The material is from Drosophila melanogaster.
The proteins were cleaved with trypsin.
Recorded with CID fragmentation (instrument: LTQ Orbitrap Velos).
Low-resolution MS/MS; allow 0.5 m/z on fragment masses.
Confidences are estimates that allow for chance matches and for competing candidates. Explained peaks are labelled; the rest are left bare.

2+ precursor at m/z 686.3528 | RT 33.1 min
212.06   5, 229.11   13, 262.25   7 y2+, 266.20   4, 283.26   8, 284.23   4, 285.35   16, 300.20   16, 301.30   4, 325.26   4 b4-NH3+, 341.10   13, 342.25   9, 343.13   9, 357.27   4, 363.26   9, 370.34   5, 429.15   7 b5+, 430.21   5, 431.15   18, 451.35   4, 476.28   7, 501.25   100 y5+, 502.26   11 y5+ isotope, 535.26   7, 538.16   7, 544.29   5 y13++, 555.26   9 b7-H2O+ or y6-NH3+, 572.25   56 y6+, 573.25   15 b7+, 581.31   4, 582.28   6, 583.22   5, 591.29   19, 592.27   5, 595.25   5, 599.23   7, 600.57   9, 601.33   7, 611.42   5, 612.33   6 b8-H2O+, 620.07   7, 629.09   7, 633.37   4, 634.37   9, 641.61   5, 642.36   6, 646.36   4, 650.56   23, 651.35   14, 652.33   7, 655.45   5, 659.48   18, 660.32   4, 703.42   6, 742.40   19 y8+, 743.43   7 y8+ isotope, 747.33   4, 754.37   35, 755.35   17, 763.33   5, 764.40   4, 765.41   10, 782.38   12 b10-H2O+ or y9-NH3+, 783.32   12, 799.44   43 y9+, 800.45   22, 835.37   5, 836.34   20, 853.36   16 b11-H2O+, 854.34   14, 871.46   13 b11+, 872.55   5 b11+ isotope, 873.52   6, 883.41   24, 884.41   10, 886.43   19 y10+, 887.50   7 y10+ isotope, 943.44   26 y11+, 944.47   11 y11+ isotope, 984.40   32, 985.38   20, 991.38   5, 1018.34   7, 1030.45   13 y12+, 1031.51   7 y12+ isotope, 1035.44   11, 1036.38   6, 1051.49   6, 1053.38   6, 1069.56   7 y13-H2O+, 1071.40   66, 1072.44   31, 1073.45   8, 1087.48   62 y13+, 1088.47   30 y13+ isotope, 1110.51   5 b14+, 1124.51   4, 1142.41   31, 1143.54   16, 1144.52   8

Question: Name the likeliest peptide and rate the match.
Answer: NGIGSGSGGLAPAASR
Conf.: 0.99

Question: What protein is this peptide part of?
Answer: MIP01221p (SC35-RB, C1C547), residues 175 to 190; number of other genes with the same peptide: 1.

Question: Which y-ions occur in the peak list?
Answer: y2, y5, y6, y8, y9, y10, y11, y12 and y13.